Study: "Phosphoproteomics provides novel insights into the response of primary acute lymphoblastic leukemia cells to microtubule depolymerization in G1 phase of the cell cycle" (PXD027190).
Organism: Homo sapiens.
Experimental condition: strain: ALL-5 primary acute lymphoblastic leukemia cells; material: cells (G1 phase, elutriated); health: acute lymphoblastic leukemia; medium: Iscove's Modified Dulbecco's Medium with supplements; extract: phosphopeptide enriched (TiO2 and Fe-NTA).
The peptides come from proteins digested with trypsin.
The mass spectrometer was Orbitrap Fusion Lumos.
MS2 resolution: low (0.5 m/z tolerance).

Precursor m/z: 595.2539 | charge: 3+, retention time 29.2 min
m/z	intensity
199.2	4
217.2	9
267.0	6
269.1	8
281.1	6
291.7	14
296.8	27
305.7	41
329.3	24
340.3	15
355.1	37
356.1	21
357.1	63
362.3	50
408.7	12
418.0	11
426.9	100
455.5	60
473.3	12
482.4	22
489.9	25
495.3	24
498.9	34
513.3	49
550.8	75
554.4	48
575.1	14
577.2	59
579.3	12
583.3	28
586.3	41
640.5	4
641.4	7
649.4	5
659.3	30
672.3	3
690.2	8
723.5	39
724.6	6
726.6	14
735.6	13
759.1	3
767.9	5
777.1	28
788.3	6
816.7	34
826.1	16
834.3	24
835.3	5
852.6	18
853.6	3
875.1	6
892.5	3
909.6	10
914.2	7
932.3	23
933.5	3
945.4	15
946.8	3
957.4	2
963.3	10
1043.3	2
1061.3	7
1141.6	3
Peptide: [TMT6plex]-VPSPLEGSEGDGDT[Phospho]D (leaning); else [TMT6plex]-VPSPLEGS[Phospho]EGDGDTD (doubtful)
From protein: Pseudouridylate synthase 1 homolog (PUS1, Q9Y606); Protein positions: 413-427; Observed mass: 1782.740 Da
Peak annotations (best match):
  217.2 y2-H3PO4
  305.7 b4++
  329.3 b1
  362.3 b5++
  426.9 b6++
  455.5 b7++
  489.9 b8-H2O++
  495.3 b3-H2O
  498.9 b8++
  513.3 b3
  554.4 b9-H2O++
  640.5 b11-H2O++
  649.4 b11++
  659.3 y6
  690.2 y7-H3PO4
  723.5 b5
  724.6 b5 iso1
  726.6 b13-H2O++
  735.6 b13++
  777.1 b14-H3PO4++
  788.3 y7
  826.1 b14++
  834.3 y9-H3PO4
  835.3 y9-H3PO4 iso1
  852.6 b6
  853.6 b6 iso1
  875.1 y8
  909.6 b7
  932.3 y9
  933.5 y9 iso1
  963.3 y10-H3PO4
  1043.3 y10-H2O
  1061.3 y10